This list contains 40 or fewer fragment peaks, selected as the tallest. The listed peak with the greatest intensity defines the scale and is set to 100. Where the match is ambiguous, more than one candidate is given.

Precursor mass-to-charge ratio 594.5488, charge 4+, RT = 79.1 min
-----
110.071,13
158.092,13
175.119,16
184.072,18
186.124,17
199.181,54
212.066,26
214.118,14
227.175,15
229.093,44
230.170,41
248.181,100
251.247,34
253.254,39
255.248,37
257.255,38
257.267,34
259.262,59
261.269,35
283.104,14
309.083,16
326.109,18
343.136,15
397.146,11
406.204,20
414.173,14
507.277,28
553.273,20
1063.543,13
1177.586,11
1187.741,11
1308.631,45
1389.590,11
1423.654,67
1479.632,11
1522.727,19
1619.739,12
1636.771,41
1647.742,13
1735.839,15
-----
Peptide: [TMT6plex]-IINNNAVNVDMNSGHFSGSR (prob. 60%)
Peak assignments: imm H at 110.071 | y1-NH3+ at 158.092 | y1+ at 175.119 | cleaved tag at 230.170 | y4+ at 406.204 | y5+ at 553.273 | y13-H2O+ at 1389.590

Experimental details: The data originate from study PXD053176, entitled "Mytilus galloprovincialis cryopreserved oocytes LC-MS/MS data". The analysed material came from Mytilus galloprovincialis. Recorded for this sample: material: oocytes; multiplexed conditions: seawater control, DMSO 1.5 M, ethylene glycol 1.5 M, each cryoprotectant with flash freezing or monitored slow freezing; fraction: 6. The enzyme used for digestion was trypsin. The data come from LTQ Orbitrap Elite.